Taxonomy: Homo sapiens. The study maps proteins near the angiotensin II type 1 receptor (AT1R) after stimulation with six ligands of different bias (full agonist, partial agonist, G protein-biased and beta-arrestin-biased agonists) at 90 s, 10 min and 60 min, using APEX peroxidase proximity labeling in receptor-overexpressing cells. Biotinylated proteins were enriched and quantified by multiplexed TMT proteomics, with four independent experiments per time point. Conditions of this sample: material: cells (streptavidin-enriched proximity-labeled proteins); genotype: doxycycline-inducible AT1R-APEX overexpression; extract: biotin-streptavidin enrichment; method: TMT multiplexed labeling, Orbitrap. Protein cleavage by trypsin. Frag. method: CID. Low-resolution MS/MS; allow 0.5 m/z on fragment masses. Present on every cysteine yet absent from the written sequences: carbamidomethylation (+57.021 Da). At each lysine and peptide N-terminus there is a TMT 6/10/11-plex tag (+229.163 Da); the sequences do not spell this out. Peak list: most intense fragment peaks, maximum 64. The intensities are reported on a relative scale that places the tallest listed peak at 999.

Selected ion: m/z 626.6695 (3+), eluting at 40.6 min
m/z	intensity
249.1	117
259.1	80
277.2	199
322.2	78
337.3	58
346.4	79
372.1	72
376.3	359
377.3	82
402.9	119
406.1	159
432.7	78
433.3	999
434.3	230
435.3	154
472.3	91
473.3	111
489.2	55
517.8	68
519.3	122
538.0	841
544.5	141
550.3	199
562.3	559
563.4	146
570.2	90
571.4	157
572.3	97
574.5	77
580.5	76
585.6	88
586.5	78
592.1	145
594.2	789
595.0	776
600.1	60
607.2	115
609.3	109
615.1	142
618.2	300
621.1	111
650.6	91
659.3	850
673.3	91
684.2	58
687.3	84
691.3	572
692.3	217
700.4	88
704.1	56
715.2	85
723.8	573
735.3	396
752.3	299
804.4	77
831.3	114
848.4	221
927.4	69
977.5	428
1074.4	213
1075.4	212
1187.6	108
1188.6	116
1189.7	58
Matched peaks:
mz,ion
346.4,y4++
376.3,y1
377.3,y1 isotope
402.9,y5++
433.3,y2
434.3,y2 isotope
472.3,b2
473.3,b6++
538.0,b7++
562.3,y3
563.4,y3 isotope
571.4,b3
594.2,b8++
659.3,b9++
673.3,y4-H2O
691.3,y4
692.3,y4 isotope
700.4,b4
704.1,y10++
723.8,b10++
804.4,y5
831.3,b5
927.4,b6-H2O
1074.4,b7
1187.6,b8
Top hit: EIVEMNEIEEGK
Probability correct: 99%
Alternative assignments: nothing close
Modified residues: only the fixed ones | Elemental formula: C75[13C]8H138N16[15N]2O28S | Monoisotopic mass: 1876.9858 Da | Precursor error: +0.5 ppm | Matched intensity: 56% | Bond coverage: 10 of 11